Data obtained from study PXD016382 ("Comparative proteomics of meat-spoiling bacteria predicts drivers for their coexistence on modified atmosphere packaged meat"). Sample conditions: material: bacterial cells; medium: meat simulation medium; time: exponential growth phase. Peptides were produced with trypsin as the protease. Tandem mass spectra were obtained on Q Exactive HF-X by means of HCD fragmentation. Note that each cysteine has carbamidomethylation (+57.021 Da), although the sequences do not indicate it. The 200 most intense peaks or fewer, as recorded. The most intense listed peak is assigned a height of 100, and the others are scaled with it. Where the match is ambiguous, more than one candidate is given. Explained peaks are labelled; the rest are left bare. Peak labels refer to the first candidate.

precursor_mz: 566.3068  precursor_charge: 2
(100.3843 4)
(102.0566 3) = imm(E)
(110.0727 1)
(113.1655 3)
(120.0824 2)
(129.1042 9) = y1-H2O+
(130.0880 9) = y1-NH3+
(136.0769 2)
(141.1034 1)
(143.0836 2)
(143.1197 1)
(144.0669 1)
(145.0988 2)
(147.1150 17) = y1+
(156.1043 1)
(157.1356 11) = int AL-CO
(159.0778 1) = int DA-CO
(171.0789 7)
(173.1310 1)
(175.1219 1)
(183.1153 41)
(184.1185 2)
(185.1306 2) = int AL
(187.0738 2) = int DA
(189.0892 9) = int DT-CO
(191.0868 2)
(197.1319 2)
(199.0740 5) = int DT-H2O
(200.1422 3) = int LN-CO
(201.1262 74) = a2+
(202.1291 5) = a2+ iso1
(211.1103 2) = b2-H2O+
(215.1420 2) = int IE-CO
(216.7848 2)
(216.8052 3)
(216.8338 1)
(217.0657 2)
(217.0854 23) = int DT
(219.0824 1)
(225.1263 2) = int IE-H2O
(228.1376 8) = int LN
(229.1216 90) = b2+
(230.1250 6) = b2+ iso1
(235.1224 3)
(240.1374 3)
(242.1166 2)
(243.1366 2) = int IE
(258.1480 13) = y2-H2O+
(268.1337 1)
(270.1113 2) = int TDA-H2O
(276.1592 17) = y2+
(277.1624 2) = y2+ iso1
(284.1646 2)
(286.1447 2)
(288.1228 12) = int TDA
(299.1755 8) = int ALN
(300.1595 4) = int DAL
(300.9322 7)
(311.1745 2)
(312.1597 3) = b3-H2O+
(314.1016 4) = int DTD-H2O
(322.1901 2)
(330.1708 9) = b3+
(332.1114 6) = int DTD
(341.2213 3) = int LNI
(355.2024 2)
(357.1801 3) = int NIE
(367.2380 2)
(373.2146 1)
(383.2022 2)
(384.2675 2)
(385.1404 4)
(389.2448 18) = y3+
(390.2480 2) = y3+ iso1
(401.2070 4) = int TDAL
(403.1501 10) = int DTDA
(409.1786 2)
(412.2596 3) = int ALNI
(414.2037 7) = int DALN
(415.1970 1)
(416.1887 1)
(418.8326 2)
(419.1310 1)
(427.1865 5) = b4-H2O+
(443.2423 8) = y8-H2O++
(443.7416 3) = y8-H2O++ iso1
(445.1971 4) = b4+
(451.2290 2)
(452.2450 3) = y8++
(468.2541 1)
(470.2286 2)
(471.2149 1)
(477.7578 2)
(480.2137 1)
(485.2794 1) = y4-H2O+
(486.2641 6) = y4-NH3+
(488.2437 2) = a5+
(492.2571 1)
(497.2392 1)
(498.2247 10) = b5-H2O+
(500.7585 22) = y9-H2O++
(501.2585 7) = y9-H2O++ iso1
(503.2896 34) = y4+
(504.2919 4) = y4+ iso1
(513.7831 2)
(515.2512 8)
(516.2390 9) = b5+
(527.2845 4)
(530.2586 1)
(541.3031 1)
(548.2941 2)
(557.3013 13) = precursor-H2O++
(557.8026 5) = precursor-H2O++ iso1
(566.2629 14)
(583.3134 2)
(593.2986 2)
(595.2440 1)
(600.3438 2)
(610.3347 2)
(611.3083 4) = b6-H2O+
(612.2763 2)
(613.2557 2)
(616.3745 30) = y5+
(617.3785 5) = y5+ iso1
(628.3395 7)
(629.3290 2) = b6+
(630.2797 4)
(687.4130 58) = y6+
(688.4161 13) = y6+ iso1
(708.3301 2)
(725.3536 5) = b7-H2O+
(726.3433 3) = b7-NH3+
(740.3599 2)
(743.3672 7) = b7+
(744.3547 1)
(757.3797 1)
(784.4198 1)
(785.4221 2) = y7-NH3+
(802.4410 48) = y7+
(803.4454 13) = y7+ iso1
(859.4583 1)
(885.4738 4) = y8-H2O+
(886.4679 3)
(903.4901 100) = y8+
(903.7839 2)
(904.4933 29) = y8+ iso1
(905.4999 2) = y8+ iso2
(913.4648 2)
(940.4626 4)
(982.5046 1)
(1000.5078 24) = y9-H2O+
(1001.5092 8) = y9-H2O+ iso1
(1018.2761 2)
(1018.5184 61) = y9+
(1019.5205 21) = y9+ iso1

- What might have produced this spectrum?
  LDTDALNIEK
Certainty: firm
Runners-up: nothing close

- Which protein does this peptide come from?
  Arginine--tRNA ligase (argS, A0A1D2LC11, Brochothrix thermosphacta), residues 73 to 82.